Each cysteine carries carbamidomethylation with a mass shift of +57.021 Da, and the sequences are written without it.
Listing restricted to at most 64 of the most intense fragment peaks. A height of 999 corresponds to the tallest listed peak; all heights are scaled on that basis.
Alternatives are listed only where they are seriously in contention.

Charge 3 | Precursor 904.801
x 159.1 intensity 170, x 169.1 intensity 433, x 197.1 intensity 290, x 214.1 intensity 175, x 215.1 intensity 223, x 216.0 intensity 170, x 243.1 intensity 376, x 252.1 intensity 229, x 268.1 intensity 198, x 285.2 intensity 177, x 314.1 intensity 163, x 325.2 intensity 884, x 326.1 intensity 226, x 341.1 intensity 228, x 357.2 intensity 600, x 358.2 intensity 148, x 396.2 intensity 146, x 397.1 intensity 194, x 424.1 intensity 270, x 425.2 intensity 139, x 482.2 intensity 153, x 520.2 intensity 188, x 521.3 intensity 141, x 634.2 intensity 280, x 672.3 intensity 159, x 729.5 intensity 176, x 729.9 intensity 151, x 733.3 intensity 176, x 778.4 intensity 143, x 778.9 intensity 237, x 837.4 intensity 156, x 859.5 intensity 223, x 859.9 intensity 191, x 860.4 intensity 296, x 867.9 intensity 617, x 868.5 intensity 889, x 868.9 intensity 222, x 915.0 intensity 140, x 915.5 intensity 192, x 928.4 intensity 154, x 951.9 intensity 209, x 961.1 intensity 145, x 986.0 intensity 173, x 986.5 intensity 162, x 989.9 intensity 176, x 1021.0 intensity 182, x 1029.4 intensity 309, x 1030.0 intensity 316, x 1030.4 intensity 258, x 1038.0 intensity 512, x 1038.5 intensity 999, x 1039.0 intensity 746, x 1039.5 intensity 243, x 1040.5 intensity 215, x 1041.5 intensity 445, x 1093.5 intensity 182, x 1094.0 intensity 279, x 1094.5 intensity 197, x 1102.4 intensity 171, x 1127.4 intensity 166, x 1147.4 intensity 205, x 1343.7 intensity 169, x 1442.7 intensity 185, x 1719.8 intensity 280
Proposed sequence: LEAPVQPGWPSVRPASPPIVNYHNS [high]
Formula: C124H186N34O35
Theoretical neutral mass: 2711.3820 Da
Bonds covered: 13 of 24
From protein: Cytochrome c oxidase subunit 2 (Tery_0278, Q119R4)
Position in protein: 278-302
Protein's organism: Trichodesmium erythraeum
Residues whose order the peaks leave open: L1-E2, P4-V5, P10-A15, P17-I19, H23-S25
Fragment matches:
x 159.1 intensity 170 ann imm. W, x 169.1 intensity 433 ann unknown, x 197.1 intensity 290 ann unknown, x 214.1 intensity 175 ann unknown, x 215.1 intensity 223 ann a2, x 216.0 intensity 170 ann unknown, x 243.1 intensity 376 ann b2, x 252.1 intensity 229 ann unknown, x 268.1 intensity 198 ann unknown, x 285.2 intensity 177 ann unknown, x 314.1 intensity 163 ann b3, x 325.2 intensity 884 ann unknown, x 326.1 intensity 226 ann unknown, x 341.1 intensity 228 ann unknown, x 357.2 intensity 600 ann y3, x 358.2 intensity 148 ann y3+i, x 396.2 intensity 146 ann unknown, x 397.1 intensity 194 ann unknown, x 424.1 intensity 270 ann unknown, x 425.2 intensity 139 ann unknown, x 482.2 intensity 153 ann a5, x 520.2 intensity 188 ann y4, x 521.3 intensity 141 ann unknown, x 634.2 intensity 280 ann y5, x 672.3 intensity 159 ann unknown, x 729.5 intensity 176 ann unknown, x 729.9 intensity 151 ann unknown, x 733.3 intensity 176 ann y6, x 778.4 intensity 143 ann unknown, x 778.9 intensity 237 ann unknown, x 837.4 intensity 156 ann b16(2+), x 859.5 intensity 223 ann unknown, x 859.9 intensity 191 ann unknown, x 860.4 intensity 296 ann unknown, x 867.9 intensity 617 ann y16(2+), x 868.5 intensity 889 ann unknown, x 868.9 intensity 222 ann unknown, x 915.0 intensity 140 ann unknown, x 915.5 intensity 192 ann unknown, x 928.4 intensity 154 ann unknown, x 951.9 intensity 209 ann y17-H2O(2+), x 961.1 intensity 145 ann y17(2+), x 986.0 intensity 173 ann unknown, x 986.5 intensity 162 ann unknown, x 989.9 intensity 176 ann y18(2+), x 1021.0 intensity 182 ann unknown, x 1029.4 intensity 309 ann unknown, x 1030.0 intensity 316 ann unknown, x 1030.4 intensity 258 ann unknown, x 1038.0 intensity 512 ann unknown, x 1038.5 intensity 999 ann y19(2+), x 1039.0 intensity 746 ann unknown, x 1039.5 intensity 243 ann unknown, x 1040.5 intensity 215 ann unknown, x 1041.5 intensity 445 ann unknown, x 1093.5 intensity 182 ann unknown, x 1094.0 intensity 279 ann unknown, x 1094.5 intensity 197 ann unknown, x 1102.4 intensity 171 ann y20(2+), x 1127.4 intensity 166 ann y10, x 1147.4 intensity 205 ann unknown, x 1343.7 intensity 169 ann unknown, x 1442.7 intensity 185 ann unknown, x 1719.8 intensity 280 ann unknown

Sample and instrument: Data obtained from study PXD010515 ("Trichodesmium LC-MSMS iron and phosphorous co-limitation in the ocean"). Source organism: Trichodesmium erythraeum IMS101. Conditions of this sample: strain: IMS101. The digest was prepared with trypsin. Data were collected on Orbitrap Fusion. MS2 resolution: low (0.5 m/z tolerance).